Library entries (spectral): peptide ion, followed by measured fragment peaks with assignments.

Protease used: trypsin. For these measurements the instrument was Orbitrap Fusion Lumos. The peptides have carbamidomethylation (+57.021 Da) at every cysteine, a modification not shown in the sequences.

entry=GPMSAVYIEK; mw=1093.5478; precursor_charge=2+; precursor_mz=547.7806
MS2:
> 102.055 / 4 Imm-E
> 104.053 / 7 Imm-M
> 110.071 / 25
> 120.081 / 12
> 127.086 / 23 a2
> 129.102 / 18 y1-H2O
> 130.086 / 13 y1-NH3
> 133.043 / 3
> 136.076 / 4 Imm-Y
> 143.117 / 7
> 145.097 / 3
> 147.113 / 25 y1
> 155.081 / 20 b2
> 156.076 / 5
> 171.112 / 3
> 185.165 / 100
> 200.102 / 4
> 213.159 / 19
> 217.079 / 4
> 219.149 / 5
> 225.099 / 4
> 240.134 / 6
> 244.165 / 3
> 248.160 / 4
> 249.160 / 2
> 253.092 / 9
> 258.145 / 15 y2-H2O
> 266.124 / 12
> 276.154 / 14 y2
> 284.197 / 3
> 292.078 / 2
> 321.177 / 3
> 349.208 / 9
> 363.186 / 27
> 381.151 / 5
> 382.151 / 11
> 384.187 / 4
> 389.239 / 6 y3
> 400.160 / 24
> 403.110 / 3
> 407.106 / 4
> 417.188 / 10
> 421.206 / 7
> 435.232 / 10
> 471.236 / 3
> 478.213 / 14
> 499.227 / 5
> 510.198 / 5
> 516.263 / 2
> 528.218 / 19
> 530.295 / 6
> 552.306 / 8 y4
> 567.312 / 3
> 574.218 / 3
> 584.720 / 4
> 586.767 / 3
> 609.255 / 13
> 619.354 / 2
> 620.357 / 4
> 623.213 / 5
> 627.289 / 6
> 651.370 / 9 y5
> 659.258 / 8
> 664.366 / 15
> 706.387 / 5
> 707.389 / 10
> 715.764 / 4
> 722.409 / 12 y6
> 769.283 / 30
> 803.263 / 6
> 809.440 / 39 y7
> 819.283 / 5
> 836.428 / 3
> 882.307 / 3
> 900.322 / 54
> 922.472 / 4 y8-H2O
> 923.464 / 10
> 940.478 / 25 y8
> 1010.375 / 5
> 1011.360 / 21
> 1013.353 / 4
> 1028.379 / 37
> 1037.530 / 6 y9
> 1065.354 / 12
> 1075.549 / 3
> 1130.399 / 16
> 1134.372 / 5
> 1152.386 / 4
> 1165.439 / 90
> 1263.412 / 3
> 1263.452 / 12
> 1280.469 / 23
> 1281.444 / 3
> 1282.462 / 7
> 1348.510 / 9
> 1392.512 / 4
> 1410.516 / 38
> 1427.535 / 94
> 1508.580 / 6
> 1526.604 / 44
Reliability: confident, 99%

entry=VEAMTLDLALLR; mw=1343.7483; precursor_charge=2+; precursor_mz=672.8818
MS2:
> 102.055 / 4 Imm-E
> 104.052 / 3 Imm-M
> 110.071 / 2
> 110.805 / 2
> 120.080 / 7
> 123.080 / 2
> 127.086 / 4
> 129.102 / 4
> 130.064 / 2
> 130.086 / 4
> 134.401 / 2
> 136.075 / 6
> 147.112 / 10
> 157.133 / 3 internal-LA-CO
> 161.587 / 2
> 174.385 / 3
> 175.089 / 5 internal-AM-CO
> 175.119 / 16 y1
> 178.216 / 5
> 185.127 / 3 internal-LA
> 187.144 / 5 internal-TL-CO
> 199.107 / 9
> 201.087 / 3 internal-EA
> 201.123 / 59 a2
> 203.084 / 5 internal-AM
> 215.138 / 4 internal-TL
> 227.102 / 11
> 229.118 / 96 b2
> 231.118 / 4
> 260.195 / 14
> 271.175 / 6 y2-NH3
> 282.144 / 4 b3-H2O
> 288.202 / 5 y2
> 297.185 / 3
> 300.154 / 53 b3
> 304.131 / 6 internal-AMT
> 326.206 / 4
> 331.234 / 18
> 342.201 / 40 internal-LDL
> 401.288 / 6 y3
> 413.239 / 58 internal-LDLA
> 415.164 / 4
> 444.317 / 7
> 449.773 / 3
> 472.320 / 18 y4
> 585.409 / 43 y5
> 700.433 / 54 y6
> 813.514 / 45 y7
> 825.435 / 6
> 826.454 / 5
> 887.682 / 3
> 914.565 / 99 y8
> 979.623 / 3
> 1045.603 / 45 y9
> 1116.642 / 100 y10
> 1118.560 / 8
> 1227.705 / 4
> 1245.678 / 7 y11
> 1246.720 / 4
> 1247.599 / 4
Reliability: confident, 99%

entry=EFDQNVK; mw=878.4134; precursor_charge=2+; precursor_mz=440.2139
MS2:
> 101.071 / 2 Imm-Q
> 102.055 / 6 a1
> 110.071 / 9
> 115.086 / 1
> 120.081 / 53 Imm-F
> 129.102 / 14 y1-H2O
> 130.086 / 14 y1-NH3
> 133.061 / 5
> 141.102 / 1
> 145.097 / 1
> 147.113 / 24 y1
> 157.097 / 2
> 173.128 / 2
> 175.119 / 3
> 185.091 / 1
> 186.091 / 11
> 186.123 / 6 internal-NV-CO
> 195.087 / 1
> 203.117 / 2
> 204.102 / 2
> 204.625 / 1
> 209.103 / 2
> 214.119 / 2 internal-NV
> 225.098 / 2
> 226.082 / 4
> 226.118 / 2
> 227.065 / 2
> 228.170 / 2 y2-H2O
> 231.112 / 100
> 235.107 / 2 internal-FD-CO
> 243.108 / 3 internal-QN
> 244.092 / 19 internal-DQ
> 246.181 / 12 y2
> 249.123 / 20 a2
> 255.122 / 2
> 259.107 / 16 b2-H2O
> 263.103 / 2 internal-FD
> 311.650 / 2
> 313.112 / 1
> 323.098 / 2
> 324.166 / 2
> 337.183 / 2
> 340.125 / 2
> 341.108 / 8
> 342.176 / 2 internal-QNV
> 343.197 / 7 y3-NH3
> 358.135 / 19 internal-DQN
> 360.224 / 18 y3
> 372.225 / 4
> 374.134 / 8 b3-H2O
> 391.157 / 4
> 395.155 / 1
> 401.213 / 3
> 412.182 / 3
> 420.220 / 3
> 429.210 / 4
> 453.246 / 1
> 454.230 / 3
> 457.202 / 4 internal-DQNV
> 470.271 / 6 y4-H2O
> 471.255 / 34 y4-NH3
> 488.282 / 14 y4
> 501.207 / 1
> 505.204 / 1 internal-FDQN
> 514.296 / 2
> 526.261 / 5
> 533.292 / 2
> 537.279 / 2
> 551.244 / 2
> 568.270 / 4
> 569.258 / 2
> 581.194 / 1
> 585.297 / 2 y5-H2O
> 586.283 / 17 y5-NH3
> 596.260 / 2
> 603.309 / 54 y5
> 606.317 / 2
> 613.288 / 1
> 616.216 / 1
> 622.295 / 1
> 629.325 / 3
> 633.321 / 1
> 750.377 / 7 y6
> 835.403 / 3
> 835.409 / 2
> 1047.563 / 3
> 1192.638 / 3
> 1232.624 / 4
> 1249.648 / 27
> 1386.707 / 7
Reliability: confident, 99%

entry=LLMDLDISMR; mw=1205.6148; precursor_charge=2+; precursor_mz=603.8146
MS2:
> 104.053 / 5 Imm-M
> 169.133 / 3
> 175.118 / 5 y1
> 178.190 / 2
> 199.180 / 56 a2
> 201.123 / 1 internal-IS
> 217.136 / 4
> 219.079 / 2 internal-SM
> 227.175 / 25 b2
> 229.118 / 1 internal-DL
> 247.074 / 5 internal-MD
> 289.131 / 1 y2-NH3
> 306.158 / 2 y2
> 342.202 / 2 internal-LDI
> 344.145 / 2 internal-DLD
> 360.158 / 6 internal-LMD
> 376.164 / 2 y3-NH3
> 393.190 / 6 y3
> 473.244 / 2 b4
> 475.183 / 4 internal-MDLD
> 506.274 / 25 y4
> 588.268 / 2
> 621.301 / 19 y5
> 621.406 / 1
> 734.384 / 30 y6
> 832.387 / 1 y7-NH3
> 849.411 / 50 y7
> 962.436 / 2 y8-H2O
> 980.451 / 100 y8
> 1092.649 / 1
> 1093.537 / 14 y9
Reliability: confident, 99%

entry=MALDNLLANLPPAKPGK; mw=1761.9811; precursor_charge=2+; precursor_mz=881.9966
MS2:
> 100.796 / 1
> 102.240 / 1
> 102.527 / 1
> 104.052 / 2 Imm-M
> 108.814 / 1
> 127.362 / 1
> 129.101 / 7 y1-H2O
> 129.632 / 1
> 138.641 / 2
> 147.112 / 5 y1
> 148.137 / 3
> 167.832 / 2
> 175.089 / 8 a2
> 183.148 / 2 internal-LP-CO
> 185.127 / 2 internal-AL
> 200.138 / 4 internal-AK
> 201.067 / 2
> 203.084 / 13 b2
> 204.133 / 4 y2
> 204.295 / 2
> 207.849 / 2
> 211.143 / 2 internal-LP
> 228.133 / 3 internal-NL
> 230.076 / 3 internal-DN
> 263.992 / 2
> 266.149 / 6 internal-PPA
> 271.145 / 3
> 283.175 / 5 y3-H2O
> 297.193 / 9 internal-PAK
> 299.169 / 5 internal-LAN
> 301.186 / 40 y3
> 316.167 / 6 b3
> 343.161 / 9 internal-LDN
> 353.181 / 2
> 394.243 / 94 internal-PPAK
> 411.219 / 2
> 412.253 / 3 y4-NH3
> 414.193 / 3
> 429.280 / 7 y4
> 431.195 / 5 b4
> 456.242 / 6 internal-LDNL
> 500.215 / 3
> 507.328 / 4
> 509.310 / 2
> 510.256 / 5
> 527.281 / 5
> 528.211 / 7 b5-NH3
> 545.239 / 5 b5
> 565.303 / 3
> 566.326 / 3
> 597.369 / 8 y6
> 613.302 / 8
> 622.366 / 2
> 630.332 / 3
> 640.357 / 3
> 641.295 / 12 b6-NH3
> 658.318 / 13 b6
> 676.410 / 6
> 694.423 / 100 y7
> 726.383 / 4
> 744.390 / 2
> 754.384 / 5 b7-NH3
> 807.504 / 6 y8
> 921.530 / 9
> 992.586 / 31 y10
> 1069.563 / 5 b10
> 1105.671 / 20 y11
> 1218.755 / 3 y12
> 1332.799 / 3 y13
> 1448.851 / 3
Reliability: confident, 99%